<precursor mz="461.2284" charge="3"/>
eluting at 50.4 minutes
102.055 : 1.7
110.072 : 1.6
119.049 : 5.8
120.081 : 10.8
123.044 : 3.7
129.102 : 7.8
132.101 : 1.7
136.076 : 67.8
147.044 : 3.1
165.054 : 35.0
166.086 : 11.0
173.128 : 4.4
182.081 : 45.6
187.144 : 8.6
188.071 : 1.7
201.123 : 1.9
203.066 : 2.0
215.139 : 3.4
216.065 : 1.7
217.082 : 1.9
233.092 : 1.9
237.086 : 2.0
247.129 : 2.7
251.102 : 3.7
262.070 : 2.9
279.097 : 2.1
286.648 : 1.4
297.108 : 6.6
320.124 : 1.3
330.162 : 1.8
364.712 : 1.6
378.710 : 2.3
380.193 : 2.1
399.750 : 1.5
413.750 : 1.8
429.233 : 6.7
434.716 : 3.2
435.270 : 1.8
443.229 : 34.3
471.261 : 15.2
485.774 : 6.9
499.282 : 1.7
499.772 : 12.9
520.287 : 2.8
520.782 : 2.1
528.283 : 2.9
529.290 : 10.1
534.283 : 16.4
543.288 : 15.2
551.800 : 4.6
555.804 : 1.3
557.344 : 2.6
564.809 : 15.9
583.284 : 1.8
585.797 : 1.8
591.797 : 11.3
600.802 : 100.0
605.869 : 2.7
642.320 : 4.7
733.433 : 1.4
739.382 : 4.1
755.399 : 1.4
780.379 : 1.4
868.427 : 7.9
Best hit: GSDRRLAELSDY
Probability: 0.99
Modifications: none
Monoisotopic mass: 1380.6634 Da
Precursor error: +0.0 ppm
Intensity explained: 62%
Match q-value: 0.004
Protein: RNA-binding protein 14 (RBM14, Q96PK6)
Residues: 603-614
Taxon: Homo sapiens
Measured neutral mass: 1380.663 Da
Order not fixed by the main ion series: G1-R5, L6-A7
What each peak is: 102.055 is imm(E), 136.076 is imm(Y), 173.128 is internal-LS-CO, 182.081 is y1, 201.123 is internal-LS, 203.066 is internal-SD, 279.097 is y2-H2O, 286.648 is b5++, 297.108 is y2, 378.710 is b7++, 434.716 is b8-NH3++, 443.229 is b8++, 499.772 is b9++, 534.283 is b10-H2O++, 543.288 is b10++, 591.797 is b11-H2O++, 600.802 is b11++, 739.382 is b7-NH3, 868.427 is b8-NH3

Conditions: In terms of species, the sample is from Homo sapiens. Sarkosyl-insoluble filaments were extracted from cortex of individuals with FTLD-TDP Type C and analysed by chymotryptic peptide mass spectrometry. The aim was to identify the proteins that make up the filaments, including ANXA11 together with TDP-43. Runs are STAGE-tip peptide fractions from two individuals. The sample: material: prefrontal cortex, sarkosyl-insoluble filament extract; clinical group: FTLD-TDP type C; extract: sarkosyl-insoluble, chymotrypsin digest; fraction: 1. Peptides were generated by digestion with chymotrypsin. Acquired on Q Exactive Plus with HCD.